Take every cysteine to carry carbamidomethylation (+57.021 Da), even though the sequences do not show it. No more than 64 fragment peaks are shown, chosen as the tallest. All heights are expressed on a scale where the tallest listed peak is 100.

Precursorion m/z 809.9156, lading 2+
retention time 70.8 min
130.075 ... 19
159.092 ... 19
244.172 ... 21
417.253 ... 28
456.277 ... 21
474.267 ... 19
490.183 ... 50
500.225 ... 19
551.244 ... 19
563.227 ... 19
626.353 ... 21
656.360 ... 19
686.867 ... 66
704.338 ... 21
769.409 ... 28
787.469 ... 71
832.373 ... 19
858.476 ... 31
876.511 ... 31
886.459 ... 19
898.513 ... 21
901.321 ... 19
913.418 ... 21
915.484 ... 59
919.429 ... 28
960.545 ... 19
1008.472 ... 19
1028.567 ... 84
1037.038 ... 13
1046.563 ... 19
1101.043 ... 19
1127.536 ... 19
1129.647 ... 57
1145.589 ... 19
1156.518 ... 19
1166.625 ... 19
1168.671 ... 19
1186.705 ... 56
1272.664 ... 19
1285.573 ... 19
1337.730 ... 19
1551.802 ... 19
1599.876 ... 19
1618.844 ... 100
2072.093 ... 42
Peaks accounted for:
  1618.84 p
  787.47 y8
  1129.65 y11
  1186.71 y12
  490.18 b4
  417.25 y4
  898.51 y9-NH3
  159.09 immonium W
  474.27 y5
  832.37 b7
  1127.54 b10-H2O
  1145.59 b10
  1168.67 y12-H2O
Possible peptides:
- MDWGTLQSILGGVNK	fairly confident
Modified residues: none; Error: -1.1 ppm

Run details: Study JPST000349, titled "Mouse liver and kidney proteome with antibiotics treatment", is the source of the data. The sample was prepared from Mus musculus. Liver and kidney membrane fractions (crude and plasma membrane), digested and analysed on a TripleTOF 5600 in information-dependent acquisition mode. Proteolysis was carried out with trypsin. Instrument for these spectra: TripleTOF 5600.